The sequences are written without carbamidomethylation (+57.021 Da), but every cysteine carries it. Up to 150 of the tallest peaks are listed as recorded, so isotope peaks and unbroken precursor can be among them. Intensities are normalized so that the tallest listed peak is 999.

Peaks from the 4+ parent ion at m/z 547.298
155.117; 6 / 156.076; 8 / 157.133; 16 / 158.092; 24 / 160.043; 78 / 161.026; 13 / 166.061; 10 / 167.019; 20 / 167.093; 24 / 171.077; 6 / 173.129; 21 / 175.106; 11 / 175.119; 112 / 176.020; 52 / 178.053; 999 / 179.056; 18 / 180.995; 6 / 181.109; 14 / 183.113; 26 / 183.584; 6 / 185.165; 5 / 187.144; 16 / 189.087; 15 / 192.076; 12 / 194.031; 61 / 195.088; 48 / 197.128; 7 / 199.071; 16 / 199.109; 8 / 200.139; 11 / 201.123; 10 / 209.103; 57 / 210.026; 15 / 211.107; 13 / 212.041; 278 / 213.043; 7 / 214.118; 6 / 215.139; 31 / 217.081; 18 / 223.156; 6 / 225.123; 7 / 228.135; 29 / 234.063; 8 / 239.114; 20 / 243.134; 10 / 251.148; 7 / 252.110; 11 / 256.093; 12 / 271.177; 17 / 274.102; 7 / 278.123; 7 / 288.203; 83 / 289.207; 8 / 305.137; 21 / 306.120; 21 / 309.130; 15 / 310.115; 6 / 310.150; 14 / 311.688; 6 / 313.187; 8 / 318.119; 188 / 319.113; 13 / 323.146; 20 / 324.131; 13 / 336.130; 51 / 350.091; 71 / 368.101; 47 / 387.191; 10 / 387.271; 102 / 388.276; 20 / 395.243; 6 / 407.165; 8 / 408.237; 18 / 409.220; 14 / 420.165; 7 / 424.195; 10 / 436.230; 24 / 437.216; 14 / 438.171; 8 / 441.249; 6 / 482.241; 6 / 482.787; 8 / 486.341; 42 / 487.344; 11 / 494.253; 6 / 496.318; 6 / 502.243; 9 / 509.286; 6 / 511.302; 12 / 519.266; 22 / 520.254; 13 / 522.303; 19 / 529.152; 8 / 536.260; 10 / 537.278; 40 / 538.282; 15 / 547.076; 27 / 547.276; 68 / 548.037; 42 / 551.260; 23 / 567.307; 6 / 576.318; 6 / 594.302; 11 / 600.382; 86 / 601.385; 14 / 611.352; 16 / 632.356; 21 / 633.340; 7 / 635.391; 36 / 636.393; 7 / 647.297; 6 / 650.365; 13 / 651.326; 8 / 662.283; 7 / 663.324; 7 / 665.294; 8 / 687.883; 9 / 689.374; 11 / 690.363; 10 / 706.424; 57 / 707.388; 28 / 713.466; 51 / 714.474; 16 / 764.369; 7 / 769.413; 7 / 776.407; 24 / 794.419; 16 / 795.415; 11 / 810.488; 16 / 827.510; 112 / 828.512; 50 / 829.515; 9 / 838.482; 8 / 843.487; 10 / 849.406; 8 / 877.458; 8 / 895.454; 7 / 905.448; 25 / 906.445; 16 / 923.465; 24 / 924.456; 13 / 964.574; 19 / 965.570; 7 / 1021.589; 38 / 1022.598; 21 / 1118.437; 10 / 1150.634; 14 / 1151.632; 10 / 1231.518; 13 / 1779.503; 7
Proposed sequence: LNAHTLGSELEGHNLNVVIR
Posterior probability: 99%
Alternative assignments: nothing close
Molecular formula: C94H156N30O30
Monoisotopic mass: 2185.1604 Da
Explained intensity: 33%
Backbone bonds with an ion: 17 of 19
Protein match: Superoxide dismutase, putative (LtaPh_3027600, A0A640KMR3)
Protein positions: 92-111
Annotated peaks: y1 at 175.119; y7 at 827.510; y3 at 387.271; y5 at 600.382; y2 at 288.203; y6 at 713.466; y7 iso1 at 828.512; y4 at 486.341; b5 at 537.278; y9 at 1021.589; b2 at 228.135; b7 at 707.388; b9-H2O at 905.448; y1-NH3 at 158.092; b8-H2O at 776.407; b9 at 923.465; b4 at 436.230; b5-H2O at 519.266; y11^2 at 632.356; y9 iso1 at 1022.598; EGH-H2O internal at 306.120; NAH internal at 323.146; y3 iso1 at 388.276; y8 at 964.574; a4 at 408.237; a3 at 271.177; b9-H2O iso1 at 906.445; b8 at 794.419; y6 iso1 at 714.474; y7-NH3 at 810.488; GHN internal at 309.130; b5 iso1 at 538.282; y10 at 1150.634; AHT internal at 310.150; LEGH internal at 437.216; y5 iso1 at 601.385; HTLG internal at 409.220; b6 at 650.365; EGH internal at 324.131; b2-NH3 at 211.107; b5-NH3 at 520.254; GSE-H2O internal at 256.093; y9^2 at 511.302; b7-H2O at 689.374; b8 iso1 at 795.415; a2 at 200.139; y4 iso1 at 487.344; y10 iso1 at 1151.632; b7-NH3 at 690.363; NAHT internal at 424.195; y7 iso2 at 829.515; y12-H2O^2 at 687.883; EGHN internal at 438.171; y8^2 at 482.787; y2 iso1 at 289.207; NVV internal at 313.187; y8 iso1 at 965.570; GSE internal at 274.102; b6-NH3 at 633.340; y10-NH3^2 at 567.307; NLNV internal at 441.249; a5 at 509.286

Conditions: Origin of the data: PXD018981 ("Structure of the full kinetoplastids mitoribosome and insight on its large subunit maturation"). The study covers Leishmania tarentolae and Trypanosoma cruzi cruzi. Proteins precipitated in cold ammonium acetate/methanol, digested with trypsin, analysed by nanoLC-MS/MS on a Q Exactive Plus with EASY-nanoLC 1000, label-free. Digested with trypsin.